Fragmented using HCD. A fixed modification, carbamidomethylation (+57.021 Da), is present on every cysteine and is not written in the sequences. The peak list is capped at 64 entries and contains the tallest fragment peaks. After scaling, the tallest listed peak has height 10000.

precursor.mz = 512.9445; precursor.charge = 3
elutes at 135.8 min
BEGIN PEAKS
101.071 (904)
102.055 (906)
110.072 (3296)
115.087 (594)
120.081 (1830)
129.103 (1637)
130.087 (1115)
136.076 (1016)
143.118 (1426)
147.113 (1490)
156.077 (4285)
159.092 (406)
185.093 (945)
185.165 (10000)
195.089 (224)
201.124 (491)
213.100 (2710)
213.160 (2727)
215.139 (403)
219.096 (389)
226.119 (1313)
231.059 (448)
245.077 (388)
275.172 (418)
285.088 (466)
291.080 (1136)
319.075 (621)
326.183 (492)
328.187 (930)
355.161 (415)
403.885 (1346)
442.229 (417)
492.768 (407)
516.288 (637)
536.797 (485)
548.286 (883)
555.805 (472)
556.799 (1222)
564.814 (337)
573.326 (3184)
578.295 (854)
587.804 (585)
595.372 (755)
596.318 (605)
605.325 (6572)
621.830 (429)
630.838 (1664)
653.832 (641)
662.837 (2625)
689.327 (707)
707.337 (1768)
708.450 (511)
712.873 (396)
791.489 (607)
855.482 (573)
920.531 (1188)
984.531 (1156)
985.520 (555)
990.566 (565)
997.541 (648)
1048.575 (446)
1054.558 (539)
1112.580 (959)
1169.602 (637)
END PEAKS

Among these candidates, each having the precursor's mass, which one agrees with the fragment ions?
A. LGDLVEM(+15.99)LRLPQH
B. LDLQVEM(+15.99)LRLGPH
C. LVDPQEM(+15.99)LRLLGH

C

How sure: confident
Ion assignments: 101.071 [immonium Q] | 102.055 [immonium E] | 110.072 [immonium H] | 156.077 [y1] | 185.165 [a2] | 195.089 [y2-H2O] | 213.100 [y2] | 213.160 [b2] | 226.119 [int PQ] | 326.183 [y3] | 328.187 [b3] | 355.161 [int PQE] | 403.885 [y10³⁺] | 442.229 [y11³⁺] | 492.768 [y8²⁺] | 548.286 [y9-NH3²⁺] | 556.799 [y9²⁺] | 573.326 [y10-CH4SO²⁺] | 595.372 [y5] | 596.318 [y10-H2O²⁺] | 605.325 [y10²⁺] | 630.838 [y11-CH4SO²⁺] | 653.832 [y11-H2O²⁺] | 662.837 [y11²⁺] | 708.450 [y6] | 791.489 [y7-CH4SO] | 855.482 [y7] | 920.531 [y8-CH4SO] | 984.531 [y8] | 1112.580 [y9]